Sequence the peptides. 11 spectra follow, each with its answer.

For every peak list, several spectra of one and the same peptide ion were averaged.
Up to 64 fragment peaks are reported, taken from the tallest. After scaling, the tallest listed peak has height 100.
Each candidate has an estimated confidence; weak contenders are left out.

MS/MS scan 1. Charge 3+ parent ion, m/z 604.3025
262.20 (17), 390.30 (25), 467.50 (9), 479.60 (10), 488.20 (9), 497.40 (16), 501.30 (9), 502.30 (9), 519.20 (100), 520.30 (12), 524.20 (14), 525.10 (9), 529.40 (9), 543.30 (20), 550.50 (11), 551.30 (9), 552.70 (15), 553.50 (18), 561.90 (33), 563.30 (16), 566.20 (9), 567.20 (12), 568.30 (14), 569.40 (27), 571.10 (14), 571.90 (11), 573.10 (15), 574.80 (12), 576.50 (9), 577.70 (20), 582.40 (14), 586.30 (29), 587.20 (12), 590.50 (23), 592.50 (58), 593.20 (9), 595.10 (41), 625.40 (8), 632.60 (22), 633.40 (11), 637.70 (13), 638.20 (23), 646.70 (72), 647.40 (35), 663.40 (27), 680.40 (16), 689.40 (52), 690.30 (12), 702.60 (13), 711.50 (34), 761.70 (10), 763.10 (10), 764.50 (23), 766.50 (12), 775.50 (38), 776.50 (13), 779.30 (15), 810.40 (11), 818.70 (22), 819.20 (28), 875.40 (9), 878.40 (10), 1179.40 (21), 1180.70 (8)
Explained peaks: 262.20: y2 | 390.30: y3 | 519.20: y4 | 689.40: y6 | 467.50: y8 2+ | 524.20: y9 2+ | 574.80: y10 2+ | 663.40: b6 | 764.50: b7 | 497.40: b9 2+ | 561.90: b10 2+ | 590.50: b11 2+ | 646.70: b12 2+ | 711.50: b13 2+ | 775.50: b14 2+ | 819.20: b15 2+ | 501.30: y4-H2O | 766.50: b14-H2O 2+ | 520.30: y4 isotope | 690.30: y6 isotope
Candidate sequences:
1) HAILDLTNDEGIEQSR	confident, 99%
Chemical formula: C75H123N23O29
Backbone bonds with an ion: 10 of 15
Taxon: Schizosaccharomyces pombe
Stretches of unproven order: H1-L6

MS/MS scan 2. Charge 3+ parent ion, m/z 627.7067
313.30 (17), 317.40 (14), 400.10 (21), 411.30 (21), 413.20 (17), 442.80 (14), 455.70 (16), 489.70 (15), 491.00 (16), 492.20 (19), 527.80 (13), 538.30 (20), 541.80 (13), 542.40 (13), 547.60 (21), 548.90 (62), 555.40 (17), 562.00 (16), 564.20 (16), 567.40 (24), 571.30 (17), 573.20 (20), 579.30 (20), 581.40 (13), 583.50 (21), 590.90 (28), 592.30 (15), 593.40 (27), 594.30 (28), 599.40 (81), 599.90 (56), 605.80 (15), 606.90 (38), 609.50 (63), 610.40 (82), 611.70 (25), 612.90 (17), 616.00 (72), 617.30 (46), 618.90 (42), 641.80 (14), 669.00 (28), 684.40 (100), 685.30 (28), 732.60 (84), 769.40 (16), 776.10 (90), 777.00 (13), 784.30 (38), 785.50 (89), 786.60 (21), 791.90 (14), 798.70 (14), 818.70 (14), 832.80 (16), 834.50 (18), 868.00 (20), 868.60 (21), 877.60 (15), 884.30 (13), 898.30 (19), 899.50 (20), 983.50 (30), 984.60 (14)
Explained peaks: 684.40: y6 | 785.50: y7 | 313.30: b4 | 400.10: b5 | 442.80: b11 2+ | 983.50: b12 | 492.20: b12 2+ | 548.90: b13 2+ | 599.40: b14 2+ | 868.00: b19 2+ or y18-H2O 2+ | 685.30: y6 isotope | 786.60: y7 isotope | 984.60: b12 isotope
Candidate sequences:
1) GAALSGAITAAVLTPLDVIK	probable, 90%
Chemical formula: C85H149N21O26
Backbone bonds with an ion: 6 of 19
Taxon: Schizosaccharomyces pombe
Stretches of unproven order: G1-L4, G6-A11, P15-K20

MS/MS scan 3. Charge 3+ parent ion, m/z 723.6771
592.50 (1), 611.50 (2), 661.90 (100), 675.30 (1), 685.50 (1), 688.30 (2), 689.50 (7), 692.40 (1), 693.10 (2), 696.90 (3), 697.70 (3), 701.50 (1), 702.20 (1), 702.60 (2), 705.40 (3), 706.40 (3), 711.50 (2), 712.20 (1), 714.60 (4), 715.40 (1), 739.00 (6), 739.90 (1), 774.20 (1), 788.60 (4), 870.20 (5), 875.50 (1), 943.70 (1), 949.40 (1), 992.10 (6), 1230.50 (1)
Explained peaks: 689.50: y12 2+ | 739.00: y13 2+ | 788.60: y14 2+ | 870.20: y15 2+ | 992.10: y17 2+ | 661.90: y17 3+
Candidate sequences:
1) DAPM(+15.99)YVVGVNEEKFNPSEK	probable, 90%
Chemical formula: C95H145N23O33S
Backbone bonds with an ion: 5 of 18
Taxon: Schizosaccharomyces pombe
Stretches of unproven order: D1-A2, P3-M4, G8-K19

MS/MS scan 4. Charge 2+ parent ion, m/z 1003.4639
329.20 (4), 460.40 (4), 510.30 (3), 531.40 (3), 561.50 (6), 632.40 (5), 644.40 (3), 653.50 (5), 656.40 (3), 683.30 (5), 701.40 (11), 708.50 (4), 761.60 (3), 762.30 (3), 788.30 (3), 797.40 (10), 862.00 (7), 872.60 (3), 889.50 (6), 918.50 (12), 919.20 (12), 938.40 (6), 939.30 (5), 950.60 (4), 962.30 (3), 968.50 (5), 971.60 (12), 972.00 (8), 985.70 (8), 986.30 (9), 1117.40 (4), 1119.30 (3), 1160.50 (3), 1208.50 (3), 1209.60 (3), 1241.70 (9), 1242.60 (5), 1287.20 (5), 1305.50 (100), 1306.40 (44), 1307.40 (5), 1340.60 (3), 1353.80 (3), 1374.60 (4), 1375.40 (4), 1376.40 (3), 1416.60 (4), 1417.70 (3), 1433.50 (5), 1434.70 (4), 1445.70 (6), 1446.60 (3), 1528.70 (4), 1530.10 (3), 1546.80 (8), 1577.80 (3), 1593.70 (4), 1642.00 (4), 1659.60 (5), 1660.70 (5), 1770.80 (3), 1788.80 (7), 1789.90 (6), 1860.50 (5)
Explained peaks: 460.40: y4 | 561.50: y5 | 632.40: y6 | 761.60: y7 | 889.50: y8 | 1305.50: y12 | 653.50: y12 2+ | 1593.70: y14 | 797.40: y14 2+ | 862.00: y15 2+ | 918.50: y16 2+ | 701.40: b6 | 1117.40: b10 | 1374.60: b12 | 1445.70: b13 | 1546.80: b14 | 1788.80: b16 | 329.20: y3-H2O | 1416.60: y13-NH3 | 683.30: b6-H2O | 1528.70: b14-H2O | 1770.80: b16-H2O | 1306.40: y12 isotope | 1375.40: b12 isotope | 1446.60: b13 isotope | 1789.90: b16 isotope
Candidate sequences:
1) GILEC(+57.02)QPGM(+15.99)DQEATLEAK	confident, 99%
Chemical formula: C82H136N22O32S2
Backbone bonds with an ion: 10 of 17
Taxon: Schizosaccharomyces pombe
Stretches of unproven order: G1-I2, C5-Q6, P7-D10, L15-E16, A17-K18

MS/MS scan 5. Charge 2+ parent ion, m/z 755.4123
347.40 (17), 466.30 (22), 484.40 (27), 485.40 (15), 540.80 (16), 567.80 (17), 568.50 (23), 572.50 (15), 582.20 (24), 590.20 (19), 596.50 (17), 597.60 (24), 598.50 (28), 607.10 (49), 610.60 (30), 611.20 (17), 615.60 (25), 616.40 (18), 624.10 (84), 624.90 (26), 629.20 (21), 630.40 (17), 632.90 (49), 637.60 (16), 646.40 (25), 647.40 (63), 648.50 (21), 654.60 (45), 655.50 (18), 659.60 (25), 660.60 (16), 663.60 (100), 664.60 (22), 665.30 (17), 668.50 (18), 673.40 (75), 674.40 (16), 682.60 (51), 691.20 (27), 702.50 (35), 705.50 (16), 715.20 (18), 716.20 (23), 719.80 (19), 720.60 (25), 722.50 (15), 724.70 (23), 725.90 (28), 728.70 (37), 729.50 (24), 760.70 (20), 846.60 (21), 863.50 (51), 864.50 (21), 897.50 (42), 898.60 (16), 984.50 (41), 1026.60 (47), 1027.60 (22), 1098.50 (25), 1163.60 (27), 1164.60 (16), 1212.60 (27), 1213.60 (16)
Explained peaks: 647.40: y5 | 897.50: y7 | 984.50: y8 | 1098.50: y9 | 1212.60: y10 | 607.10: y10 2+ | 663.60: y11 2+ | 863.50: b8 | 1026.60: b9 | 1163.60: b10 | 632.90: b11 2+ | 682.60: b12 2+ | 466.30: y4-H2O | 648.50: y5 isotope | 864.50: b8 isotope | 898.60: y7 isotope | 1027.60: b9 isotope | 1164.60: b10 isotope | 1213.60: y10 isotope
Candidate sequences:
1) ALLNNSHIYHTVK	confident, 99%
Chemical formula: C68H108N20O19
Backbone bonds with an ion: 10 of 12
Taxon: Schizosaccharomyces pombe
Stretches of unproven order: A1-L2, H7-I8

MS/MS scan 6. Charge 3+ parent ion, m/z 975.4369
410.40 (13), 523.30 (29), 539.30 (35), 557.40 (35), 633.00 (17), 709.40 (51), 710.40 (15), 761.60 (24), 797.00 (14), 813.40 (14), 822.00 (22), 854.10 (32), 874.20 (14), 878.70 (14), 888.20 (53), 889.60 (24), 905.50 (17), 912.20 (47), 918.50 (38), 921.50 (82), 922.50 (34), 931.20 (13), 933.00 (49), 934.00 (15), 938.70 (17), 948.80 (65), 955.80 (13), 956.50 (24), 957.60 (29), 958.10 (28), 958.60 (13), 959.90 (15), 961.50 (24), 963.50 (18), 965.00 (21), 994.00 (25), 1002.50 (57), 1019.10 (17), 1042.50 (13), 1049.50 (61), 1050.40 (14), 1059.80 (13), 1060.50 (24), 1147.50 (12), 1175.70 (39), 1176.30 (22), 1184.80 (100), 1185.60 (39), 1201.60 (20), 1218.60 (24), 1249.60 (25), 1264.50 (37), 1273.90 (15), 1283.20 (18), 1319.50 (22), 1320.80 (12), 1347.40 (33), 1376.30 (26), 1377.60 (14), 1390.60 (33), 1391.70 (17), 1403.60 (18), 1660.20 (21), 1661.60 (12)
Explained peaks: 523.30: y4 | 709.40: y6 | 921.50: y8 | 1049.50: y10 | 1264.50: y12 | 633.00: y12 2+ | 1377.60: y13 | 761.60: y15 2+ | 797.00: y16 2+ | 854.10: y17 2+ | 889.60: y18 2+ | 933.00: y19 2+ | 1019.10: y21 2+ | 1184.80: y24 2+ | 557.40: b6 | 888.20: b9 | 1060.50: b11 | 1147.50: b12 | 1218.60: b13 | 1403.60: b15 | 938.70: b20 2+ | 1002.50: b22 2+ | 1201.60: b26 2+ | 1283.20: b27 2+ | 1347.40: b28 2+ | 539.30: b6-H2O | 822.00: b18-H2O 2+ | 965.00: b21-H2O 2+ | 961.50: y9-NH3 or a10 | 710.40: y6 isotope | 922.50: y8 isotope | 1050.40: y10 isotope
Candidate sequences:
1) ATPSAEPSM(+15.99)TASANAGSISQAGPDGEYQGR	probable, 90%
Chemical formula: C118H186N36O49S
Backbone bonds with an ion: 15 of 29
Taxon: Schizosaccharomyces pombe
Stretches of unproven order: A1-E6, P7-M9, T10-A11, G16-S17, S19-Q20, A21-G22, P23-D24, G25-E26, G29-R30

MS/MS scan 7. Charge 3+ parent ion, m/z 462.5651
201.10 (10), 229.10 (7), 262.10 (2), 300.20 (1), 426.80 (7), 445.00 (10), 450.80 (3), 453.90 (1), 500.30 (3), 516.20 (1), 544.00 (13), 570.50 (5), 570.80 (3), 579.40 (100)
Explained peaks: 262.10: y2 | 426.80: y7 2+ | 500.30: y8 2+ | 544.00: y9 2+ | 579.40: y10 2+ | 229.10: b2 | 300.20: b3 | 570.50: y10-H2O 2+ | 201.10: a2
Candidate sequences:
1) DIASFIHQPDSR	probable, 90%
Chemical formula: C60H92N18O20
Backbone bonds with an ion: 5 of 11
Taxon: Schizosaccharomyces pombe
Stretches of unproven order: D1-I2, I6-D10, S11-R12

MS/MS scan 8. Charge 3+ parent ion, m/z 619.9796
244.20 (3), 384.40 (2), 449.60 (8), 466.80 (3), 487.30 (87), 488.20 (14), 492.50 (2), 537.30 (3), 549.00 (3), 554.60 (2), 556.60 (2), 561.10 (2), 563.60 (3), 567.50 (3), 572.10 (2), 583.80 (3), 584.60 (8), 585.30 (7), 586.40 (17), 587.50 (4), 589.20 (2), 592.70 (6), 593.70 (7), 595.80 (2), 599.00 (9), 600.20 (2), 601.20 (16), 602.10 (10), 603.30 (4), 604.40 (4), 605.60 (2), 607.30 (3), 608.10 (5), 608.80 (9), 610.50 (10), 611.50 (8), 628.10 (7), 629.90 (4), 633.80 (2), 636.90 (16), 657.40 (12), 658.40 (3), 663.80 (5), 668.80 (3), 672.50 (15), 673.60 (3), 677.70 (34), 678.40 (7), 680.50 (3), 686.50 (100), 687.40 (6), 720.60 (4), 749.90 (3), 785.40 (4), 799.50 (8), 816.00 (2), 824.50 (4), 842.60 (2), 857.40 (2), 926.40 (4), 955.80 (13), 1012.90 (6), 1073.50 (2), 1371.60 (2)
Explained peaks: 487.30: y4 | 244.20: y4 2+ | 586.40: y5 | 657.40: y6 | 466.80: y8 2+ | 926.40: b8 | 1073.50: b9 | 537.30: b9 2+ | 601.20: b10 2+ | 636.90: b11 2+ | 1371.60: b12 | 686.50: b12 2+ | 842.60: b15 2+ | 677.70: b12-H2O 2+ | 488.20: y4 isotope | 587.50: y5 isotope | 658.40: y6 isotope
Candidate sequences:
1) EHIFNGDIFQAVPSQR	probable, 90%
Chemical formula: C83H124N24O25
Backbone bonds with an ion: 6 of 15
Taxon: Schizosaccharomyces pombe
Stretches of unproven order: E1-I8, P13-Q15

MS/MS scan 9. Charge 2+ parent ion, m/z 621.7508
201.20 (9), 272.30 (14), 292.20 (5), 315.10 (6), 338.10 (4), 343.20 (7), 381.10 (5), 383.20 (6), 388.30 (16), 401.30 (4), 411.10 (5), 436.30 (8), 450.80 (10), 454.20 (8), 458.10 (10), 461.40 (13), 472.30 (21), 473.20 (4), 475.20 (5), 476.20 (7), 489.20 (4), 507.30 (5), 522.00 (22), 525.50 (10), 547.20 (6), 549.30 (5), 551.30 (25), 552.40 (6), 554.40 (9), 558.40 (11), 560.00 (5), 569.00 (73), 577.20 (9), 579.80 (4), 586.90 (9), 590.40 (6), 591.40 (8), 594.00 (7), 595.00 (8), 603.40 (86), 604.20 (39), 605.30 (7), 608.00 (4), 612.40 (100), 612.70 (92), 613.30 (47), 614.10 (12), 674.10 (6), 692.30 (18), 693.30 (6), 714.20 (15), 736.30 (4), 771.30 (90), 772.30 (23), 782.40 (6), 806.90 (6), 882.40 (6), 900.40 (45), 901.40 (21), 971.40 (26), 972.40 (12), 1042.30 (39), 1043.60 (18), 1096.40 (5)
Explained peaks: 436.30: y3 | 551.30: y4 | 714.20: y5 | 771.30: y6 | 900.40: y7 | 450.80: y7 2+ | 971.40: y8 | 1042.30: y9 | 522.00: y9 2+ | 201.20: b2 | 272.30: b3 | 343.20: b4 | 472.30: b5 | 692.30: b7 | 1096.40: b10 | 882.40: y7-H2O | 454.20: b5-H2O | 315.10: a4 | 612.40: parent-H2O 2+ | 473.20: b5 isotope | 552.40: y4 isotope | 693.30: b7 isotope | 772.30: y6 isotope | 901.40: y7 isotope | 972.40: y8 isotope
Candidate sequences:
1) AEAAEGYDC(+57.02)EK	confident, 99%
Chemical formula: C50H75N13O22S
Backbone bonds with an ion: 8 of 10
Taxon: Schizosaccharomyces pombe
Stretches of unproven order: A1-E2, C9-E10

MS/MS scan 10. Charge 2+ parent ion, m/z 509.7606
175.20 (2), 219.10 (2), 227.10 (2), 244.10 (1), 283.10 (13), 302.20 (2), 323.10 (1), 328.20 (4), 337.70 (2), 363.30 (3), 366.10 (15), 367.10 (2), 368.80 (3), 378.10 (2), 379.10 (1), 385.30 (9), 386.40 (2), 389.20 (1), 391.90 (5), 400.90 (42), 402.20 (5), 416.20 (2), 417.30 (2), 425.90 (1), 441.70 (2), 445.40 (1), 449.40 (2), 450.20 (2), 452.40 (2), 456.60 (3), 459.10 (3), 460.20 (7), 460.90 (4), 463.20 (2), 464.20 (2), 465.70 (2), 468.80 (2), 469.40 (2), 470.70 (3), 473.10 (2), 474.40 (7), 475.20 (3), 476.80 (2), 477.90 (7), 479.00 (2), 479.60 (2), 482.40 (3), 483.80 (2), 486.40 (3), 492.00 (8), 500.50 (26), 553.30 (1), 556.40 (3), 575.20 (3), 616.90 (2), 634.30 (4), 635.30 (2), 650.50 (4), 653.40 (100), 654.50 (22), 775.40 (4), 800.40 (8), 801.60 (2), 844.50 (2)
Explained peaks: 385.30: y3 | 556.40: y5 | 653.40: y6 | 800.40: y7 | 400.90: y7 2+ | 219.10: b2 | 366.10: b3 | 463.20: b4 | 634.30: b6 | 500.50: parent-H2O 2+ | 367.10: b3 isotope | 386.40: y3 isotope | 635.30: b6 isotope | 654.50: y6 isotope | 801.60: y7 isotope
Candidate sequences:
1) AFM(+15.99)PGNPIR	confident, 99%
Chemical formula: C45H71N13O12S
Backbone bonds with an ion: 4 of 8
Taxon: Schizosaccharomyces pombe
Stretches of unproven order: A1-F2, G5-N6, P7-R9

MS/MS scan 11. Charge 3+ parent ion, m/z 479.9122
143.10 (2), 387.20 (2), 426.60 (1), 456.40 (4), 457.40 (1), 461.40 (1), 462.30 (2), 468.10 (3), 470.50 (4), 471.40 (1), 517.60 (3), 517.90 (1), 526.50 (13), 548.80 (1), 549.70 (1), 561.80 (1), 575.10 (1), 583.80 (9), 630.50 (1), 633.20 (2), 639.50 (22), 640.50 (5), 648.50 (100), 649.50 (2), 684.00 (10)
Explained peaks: 456.40: y4 | 526.50: y9 2+ | 583.80: y10 2+ | 648.50: y11 2+ | 684.00: y12 2+ | 387.20: b4 | 639.50: y11-H2O 2+ | 457.40: y4 isotope
Candidate sequences:
1) AAEDVHTEEVPIK	probable, 90%
Chemical formula: C62H100N16O23
Backbone bonds with an ion: 5 of 12
Taxon: Schizosaccharomyces pombe
Stretches of unproven order: V5-E9, V10-K13

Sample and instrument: Taxonomy: Schizosaccharomyces pombe. Method used for fragmentation: CID. Low-resolution MS/MS; allow 0.5 m/z on fragment masses.